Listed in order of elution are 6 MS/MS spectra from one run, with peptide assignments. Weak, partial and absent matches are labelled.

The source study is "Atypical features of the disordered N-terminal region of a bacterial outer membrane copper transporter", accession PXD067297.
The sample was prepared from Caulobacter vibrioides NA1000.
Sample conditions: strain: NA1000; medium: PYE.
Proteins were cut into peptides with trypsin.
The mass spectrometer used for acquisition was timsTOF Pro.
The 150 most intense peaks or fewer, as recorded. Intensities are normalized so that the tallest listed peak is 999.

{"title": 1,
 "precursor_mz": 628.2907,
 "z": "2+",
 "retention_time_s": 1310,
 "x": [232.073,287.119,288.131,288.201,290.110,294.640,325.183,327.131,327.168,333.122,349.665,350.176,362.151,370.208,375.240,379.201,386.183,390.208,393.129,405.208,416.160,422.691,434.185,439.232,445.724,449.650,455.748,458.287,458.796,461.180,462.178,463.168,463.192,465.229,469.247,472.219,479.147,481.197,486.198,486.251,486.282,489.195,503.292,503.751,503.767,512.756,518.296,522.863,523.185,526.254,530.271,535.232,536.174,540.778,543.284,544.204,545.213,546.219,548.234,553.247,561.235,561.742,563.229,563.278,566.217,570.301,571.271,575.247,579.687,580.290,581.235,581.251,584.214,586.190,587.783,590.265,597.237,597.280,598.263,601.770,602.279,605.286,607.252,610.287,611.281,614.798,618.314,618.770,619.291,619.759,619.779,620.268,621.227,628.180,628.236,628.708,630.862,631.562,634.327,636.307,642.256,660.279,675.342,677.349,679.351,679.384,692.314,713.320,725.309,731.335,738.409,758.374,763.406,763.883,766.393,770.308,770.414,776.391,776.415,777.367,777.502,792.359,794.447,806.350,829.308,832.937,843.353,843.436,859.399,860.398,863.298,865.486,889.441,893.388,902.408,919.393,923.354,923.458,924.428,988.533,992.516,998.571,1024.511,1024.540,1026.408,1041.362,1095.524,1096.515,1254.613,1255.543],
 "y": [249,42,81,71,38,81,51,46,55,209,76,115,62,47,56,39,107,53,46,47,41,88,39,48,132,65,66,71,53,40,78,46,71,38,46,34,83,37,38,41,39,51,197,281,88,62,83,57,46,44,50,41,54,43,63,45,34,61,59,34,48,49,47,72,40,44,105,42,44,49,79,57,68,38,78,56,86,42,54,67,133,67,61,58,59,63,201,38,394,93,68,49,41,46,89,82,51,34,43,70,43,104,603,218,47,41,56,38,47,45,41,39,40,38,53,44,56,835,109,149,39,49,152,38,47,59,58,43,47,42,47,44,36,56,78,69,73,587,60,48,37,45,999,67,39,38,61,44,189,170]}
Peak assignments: 288.201: y2 +LR | 375.240: y3 +S | 503.292: y4 +Q | 618.314: y5 +D | 675.342: y6 +G | 776.391: y7 +T | 923.458: y8 +F | 1024.511: y9 +T | 512.756: y9^2+ | 1095.524: y10 +A | 232.073: b2 +C[+57.0215]A | 333.122: b3 +T | 581.235: b5 +FT | 758.374: y7-H2O | 503.751: y9-H2O^2+ | 462.178: b4-H2O | 563.229: b5-H2O | 553.247: a5 | 619.291: parent-H2O^2+ | 619.779: parent-NH3^2+
Plausible peptides:
1. C[+57.0215]ATFTGDQSLR: 99%
Error: +0.4 ppm | Explained intensity: 39% | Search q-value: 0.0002 | Taxon: Caulobacter vibrioides | Neutral mass: 1254.567 Da | Order not fixed by the main ion series: L10-R11

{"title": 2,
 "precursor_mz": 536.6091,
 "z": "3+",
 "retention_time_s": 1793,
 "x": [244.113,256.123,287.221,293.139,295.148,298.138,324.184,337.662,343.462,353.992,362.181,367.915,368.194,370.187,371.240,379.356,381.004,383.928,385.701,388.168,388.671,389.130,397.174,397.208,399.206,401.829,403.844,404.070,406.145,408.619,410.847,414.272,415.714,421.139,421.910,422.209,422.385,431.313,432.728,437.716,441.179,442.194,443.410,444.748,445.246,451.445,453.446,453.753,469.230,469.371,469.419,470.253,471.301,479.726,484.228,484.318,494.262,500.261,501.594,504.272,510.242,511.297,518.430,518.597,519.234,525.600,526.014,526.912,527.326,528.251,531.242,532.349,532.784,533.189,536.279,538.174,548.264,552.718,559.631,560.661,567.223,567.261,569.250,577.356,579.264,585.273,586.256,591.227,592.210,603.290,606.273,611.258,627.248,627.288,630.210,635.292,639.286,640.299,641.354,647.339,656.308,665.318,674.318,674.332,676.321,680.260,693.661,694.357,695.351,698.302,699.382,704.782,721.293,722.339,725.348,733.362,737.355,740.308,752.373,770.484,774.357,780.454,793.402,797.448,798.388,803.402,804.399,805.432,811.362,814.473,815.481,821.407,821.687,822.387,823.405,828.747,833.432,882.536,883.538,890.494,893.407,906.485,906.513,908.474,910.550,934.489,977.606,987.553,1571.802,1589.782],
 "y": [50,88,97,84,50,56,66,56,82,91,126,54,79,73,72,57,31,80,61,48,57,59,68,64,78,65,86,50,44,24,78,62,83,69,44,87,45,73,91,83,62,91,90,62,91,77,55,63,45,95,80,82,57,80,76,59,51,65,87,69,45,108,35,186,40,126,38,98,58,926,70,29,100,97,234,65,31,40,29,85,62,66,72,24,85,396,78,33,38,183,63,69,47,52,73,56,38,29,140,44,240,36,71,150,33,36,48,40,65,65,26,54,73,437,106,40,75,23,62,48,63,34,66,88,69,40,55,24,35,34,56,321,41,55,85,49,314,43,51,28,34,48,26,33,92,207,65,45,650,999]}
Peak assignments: no ion series assigned
Plausible peptides: unassigned
Neutral mass: 1606.805 Da

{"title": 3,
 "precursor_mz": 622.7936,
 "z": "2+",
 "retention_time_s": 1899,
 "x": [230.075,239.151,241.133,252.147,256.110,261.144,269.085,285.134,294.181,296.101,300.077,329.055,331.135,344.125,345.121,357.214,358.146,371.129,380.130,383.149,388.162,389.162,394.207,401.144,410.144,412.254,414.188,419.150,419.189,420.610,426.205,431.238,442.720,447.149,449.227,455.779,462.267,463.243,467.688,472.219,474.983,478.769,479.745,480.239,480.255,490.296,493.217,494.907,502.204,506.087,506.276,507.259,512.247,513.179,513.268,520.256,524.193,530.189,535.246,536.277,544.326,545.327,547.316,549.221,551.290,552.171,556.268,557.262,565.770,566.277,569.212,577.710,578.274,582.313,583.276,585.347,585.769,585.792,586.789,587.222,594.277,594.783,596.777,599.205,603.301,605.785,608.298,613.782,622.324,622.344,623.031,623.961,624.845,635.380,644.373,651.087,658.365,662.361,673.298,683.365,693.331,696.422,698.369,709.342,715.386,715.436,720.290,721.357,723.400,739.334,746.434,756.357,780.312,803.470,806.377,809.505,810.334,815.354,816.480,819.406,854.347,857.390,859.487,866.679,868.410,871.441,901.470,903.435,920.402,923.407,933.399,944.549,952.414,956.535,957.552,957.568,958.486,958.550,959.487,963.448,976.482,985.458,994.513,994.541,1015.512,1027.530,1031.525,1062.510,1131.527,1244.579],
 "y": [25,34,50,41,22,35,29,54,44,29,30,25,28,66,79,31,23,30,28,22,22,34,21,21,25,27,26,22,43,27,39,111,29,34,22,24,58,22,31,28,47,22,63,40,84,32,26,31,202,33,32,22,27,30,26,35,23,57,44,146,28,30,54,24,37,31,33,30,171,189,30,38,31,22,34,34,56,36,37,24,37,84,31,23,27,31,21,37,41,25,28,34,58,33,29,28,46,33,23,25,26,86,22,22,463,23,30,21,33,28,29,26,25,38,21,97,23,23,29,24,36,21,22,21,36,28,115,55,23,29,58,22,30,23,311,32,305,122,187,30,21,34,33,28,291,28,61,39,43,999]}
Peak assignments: 294.181: y2 +FK | 431.238: y3 +H | 544.326: y4 +L | 658.365: y5 +N | 715.386: y6 +G | 901.470: y7 +W | 958.486: y8 +G | 479.745: y8^2+ | 1015.512: y9 +G | 565.770: y10^2+ +N[+0.9840] | 594.277: y11^2+ +G | 230.075: b3 +GGN[+0.9840] | 344.125: b5 +GG | 530.189: b6 +W | 587.222: b7 +G | 698.369: y6-NH3 | 442.720: y7-NH3^2+ | 557.262: y10-NH3^2+ | 585.769: y11-NH3^2+ | 269.085: b4-H2O | 513.179: b6-NH3 | 569.212: b7-H2O | 933.399: b10-H2O | 467.688: b10-NH3^2+ | 502.204: a6 | 613.782: parent-H2O^2+ | 1244.579: parent | 566.277: y10^2+ isotope | 959.487: y8 isotope
Plausible peptides:
1. GGN[+0.9840]GGWGNLHFK: 99%
Error: -0.6 ppm | Explained intensity: 46% | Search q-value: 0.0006 | Taxon: Caulobacter vibrioides | Neutral mass: 1243.573 Da | Order not fixed by the main ion series: F11-K12

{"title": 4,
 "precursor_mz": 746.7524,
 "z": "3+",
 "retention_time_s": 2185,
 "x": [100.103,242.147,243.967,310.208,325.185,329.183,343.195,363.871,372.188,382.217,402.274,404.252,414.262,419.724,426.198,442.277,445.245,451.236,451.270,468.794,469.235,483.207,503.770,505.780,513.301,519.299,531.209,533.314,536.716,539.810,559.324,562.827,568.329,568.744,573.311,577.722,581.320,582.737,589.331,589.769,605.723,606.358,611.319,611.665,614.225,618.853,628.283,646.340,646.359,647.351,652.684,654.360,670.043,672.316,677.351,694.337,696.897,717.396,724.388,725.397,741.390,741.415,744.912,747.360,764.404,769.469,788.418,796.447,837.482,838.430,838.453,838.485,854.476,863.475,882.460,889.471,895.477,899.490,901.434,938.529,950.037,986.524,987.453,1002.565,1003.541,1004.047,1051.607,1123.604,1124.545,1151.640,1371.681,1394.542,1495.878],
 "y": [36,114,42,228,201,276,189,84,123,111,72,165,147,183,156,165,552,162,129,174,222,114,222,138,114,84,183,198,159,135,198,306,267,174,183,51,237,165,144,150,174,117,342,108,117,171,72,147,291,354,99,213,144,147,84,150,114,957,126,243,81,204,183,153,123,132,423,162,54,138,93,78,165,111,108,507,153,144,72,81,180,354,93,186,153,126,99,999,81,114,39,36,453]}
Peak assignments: 404.252: y4 | 589.331: y6 +AN | 646.359: y7 +G | 717.396: y8 +A | 788.418: y9 +A | 889.471: y10 +T | 445.245: y10^2+ | 1002.565: y11 +L | 863.475: y18^2+ | 343.195: b3 +LTQ | 513.301: b5 +VA | 1123.604: b11 | 618.853: b12^2+ +I | 854.476: y18-H2O^2+ | 1003.541: y21-H2O^2+ | 325.185: b3-H2O | 329.183: internal TQV | 372.188: internal AK[+57.0215]D | 611.319: internal PAK[+57.0215]DAA | 1004.047: y21-H2O^2+ isotope
Plausible peptides:
1. LTQVAPAK[+57.0215]DAAILTAAGANSGLK: 35%
Neutral mass: 2237.235 Da

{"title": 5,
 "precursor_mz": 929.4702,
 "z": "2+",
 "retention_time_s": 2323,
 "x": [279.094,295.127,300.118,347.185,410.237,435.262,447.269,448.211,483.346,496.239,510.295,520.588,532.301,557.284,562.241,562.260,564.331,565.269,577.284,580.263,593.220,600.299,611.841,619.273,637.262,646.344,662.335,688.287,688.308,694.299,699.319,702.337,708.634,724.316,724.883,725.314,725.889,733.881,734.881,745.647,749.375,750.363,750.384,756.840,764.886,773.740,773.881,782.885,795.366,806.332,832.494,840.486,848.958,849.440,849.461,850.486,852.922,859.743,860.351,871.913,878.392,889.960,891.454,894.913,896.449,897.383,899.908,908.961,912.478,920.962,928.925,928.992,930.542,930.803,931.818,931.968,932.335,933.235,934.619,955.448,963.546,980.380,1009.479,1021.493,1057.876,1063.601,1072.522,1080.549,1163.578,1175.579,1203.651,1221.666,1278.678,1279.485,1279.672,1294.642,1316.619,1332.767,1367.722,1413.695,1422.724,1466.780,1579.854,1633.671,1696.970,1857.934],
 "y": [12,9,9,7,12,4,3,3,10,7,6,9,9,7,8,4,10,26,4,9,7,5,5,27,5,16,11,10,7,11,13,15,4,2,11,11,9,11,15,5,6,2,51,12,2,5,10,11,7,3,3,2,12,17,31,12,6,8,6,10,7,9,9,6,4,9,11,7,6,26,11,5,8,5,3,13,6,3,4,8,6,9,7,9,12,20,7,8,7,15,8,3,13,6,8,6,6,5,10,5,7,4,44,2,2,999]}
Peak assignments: 565.269: y4 | 750.384: y5 +K[+57.0215] | 849.461: y6 +V | 1063.601: y8 +TL | 532.301: y8^2+ | 1221.666: y10 +SA | 1278.678: y11 +G | 1466.780: y13 +TS | 733.881: y13^2+ | 1579.854: y14 +L | 279.094: b2 +YD | 580.263: b5 +LTS | 724.316: b7 +GS | 1009.479: b10 +ATL | 1422.724: b13 +VK[+57.0215]E | 1203.651: y10-H2O | 724.883: y13-H2O^2+ | 562.241: b5-H2O | 619.273: b6-H2O | 878.392: b9-H2O | 920.962: parent-NH3^2+ | 1857.934: parent | 1279.672: y11 isotope
Plausible peptides:
1. YDLTSGSATLVK[+57.0215]EFNR: 40%
Neutral mass: 1856.926 Da

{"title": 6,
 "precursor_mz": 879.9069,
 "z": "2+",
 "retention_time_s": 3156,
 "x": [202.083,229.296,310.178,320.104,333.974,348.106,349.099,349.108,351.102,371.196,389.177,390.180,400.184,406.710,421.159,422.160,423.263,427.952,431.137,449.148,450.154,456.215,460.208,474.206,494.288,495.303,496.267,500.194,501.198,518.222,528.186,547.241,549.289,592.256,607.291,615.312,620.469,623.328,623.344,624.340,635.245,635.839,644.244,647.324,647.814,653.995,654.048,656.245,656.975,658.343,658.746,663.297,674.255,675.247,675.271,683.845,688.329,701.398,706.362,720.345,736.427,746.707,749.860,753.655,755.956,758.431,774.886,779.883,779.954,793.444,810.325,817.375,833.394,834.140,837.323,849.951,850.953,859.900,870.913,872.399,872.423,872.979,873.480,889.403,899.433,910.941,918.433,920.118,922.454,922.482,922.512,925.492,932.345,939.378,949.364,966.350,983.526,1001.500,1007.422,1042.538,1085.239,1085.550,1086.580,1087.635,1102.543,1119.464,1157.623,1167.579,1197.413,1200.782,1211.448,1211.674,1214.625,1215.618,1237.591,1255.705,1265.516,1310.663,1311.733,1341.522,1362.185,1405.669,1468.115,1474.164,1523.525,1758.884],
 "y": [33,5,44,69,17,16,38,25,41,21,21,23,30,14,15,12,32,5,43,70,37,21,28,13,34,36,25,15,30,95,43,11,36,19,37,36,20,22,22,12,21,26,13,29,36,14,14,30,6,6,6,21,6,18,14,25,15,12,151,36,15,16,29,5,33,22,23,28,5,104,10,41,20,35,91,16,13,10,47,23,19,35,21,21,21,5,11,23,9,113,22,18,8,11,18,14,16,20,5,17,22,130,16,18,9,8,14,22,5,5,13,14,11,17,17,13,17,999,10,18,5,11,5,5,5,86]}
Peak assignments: 310.178: y2 +YK | 423.263: y3 +L | 494.288: y4 +A | 623.344: y5 +E | 736.427: y6 +L | 793.444: y7 +G | 922.482: y8 +E | 1085.550: y9 +Y | 1310.663: y11 +PQ | 706.362: y12^2+ +T | 779.883: y13^2+ +F | 348.106: b3 +C[+39.9949]GF | 449.148: b4 +T | 674.255: b6 +PQ | 837.323: b7 +Y | 966.350: b8 +E | 1265.516: b11 +GLE | 647.324: y11-NH3^2+ | 431.137: b4-H2O | 528.186: b5-H2O | 656.245: b6-H2O | 1119.464: b10-NH3 | 320.104: a3 | 870.913: parent-H2O^2+ | 518.222: internal PQYE | 688.329: internal PQYEGL | 450.154: b4 isotope
Plausible peptides:
1. C[+39.9949]GFTPQYEGLEALYK: 70%
Neutral mass: 1757.799 Da